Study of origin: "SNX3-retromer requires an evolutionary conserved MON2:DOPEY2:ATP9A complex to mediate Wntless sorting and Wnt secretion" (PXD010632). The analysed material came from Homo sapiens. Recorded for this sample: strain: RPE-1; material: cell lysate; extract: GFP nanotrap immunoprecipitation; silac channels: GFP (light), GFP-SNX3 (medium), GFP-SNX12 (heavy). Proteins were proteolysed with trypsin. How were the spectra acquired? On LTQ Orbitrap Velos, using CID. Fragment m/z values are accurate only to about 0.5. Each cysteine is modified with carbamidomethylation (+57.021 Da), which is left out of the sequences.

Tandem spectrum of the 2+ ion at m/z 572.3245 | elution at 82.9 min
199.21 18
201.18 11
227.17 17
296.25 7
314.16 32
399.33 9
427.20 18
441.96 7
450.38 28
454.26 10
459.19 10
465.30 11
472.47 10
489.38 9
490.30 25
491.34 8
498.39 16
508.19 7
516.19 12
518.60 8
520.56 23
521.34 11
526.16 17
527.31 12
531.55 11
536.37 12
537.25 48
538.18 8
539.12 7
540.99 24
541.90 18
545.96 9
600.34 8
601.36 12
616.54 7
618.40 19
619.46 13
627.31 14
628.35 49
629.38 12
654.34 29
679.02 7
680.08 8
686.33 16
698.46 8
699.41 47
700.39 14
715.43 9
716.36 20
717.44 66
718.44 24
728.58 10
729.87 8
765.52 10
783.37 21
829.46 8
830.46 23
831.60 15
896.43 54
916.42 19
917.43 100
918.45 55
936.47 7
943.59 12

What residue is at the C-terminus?
That is lysine (K).

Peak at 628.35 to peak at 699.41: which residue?
Delta = 71.06; match: alanine (A) (residue mass 71.04).

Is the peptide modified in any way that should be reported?
Yes. Modification(s): a SILAC label on K11.

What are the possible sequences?
LLSMAYSAVGK(+4)
Estimated probability: 99%

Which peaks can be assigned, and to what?
199.21 = a2 | 227.17 = b2 | 296.25 = b3-H2O | 314.16 = b3 | 427.20 = b4-H2O | 459.19 = y9^2 | 465.30 = y5 | 516.19 = b5 | 628.35 = y6 | 629.38 = y6 M+1 | 699.41 = y7 | 700.39 = y7 M+1 | 830.46 = y8 | 831.60 = y8 M+1 | 917.43 = y9 | 918.45 = y9 M+1 | 936.47 = b9

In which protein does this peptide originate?
Proteasome adapter and scaffold protein ECM29 (ECPAS, Q5VYK3), residues 415 to 425.

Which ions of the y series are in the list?
y5, y6, y7, y8 and y9.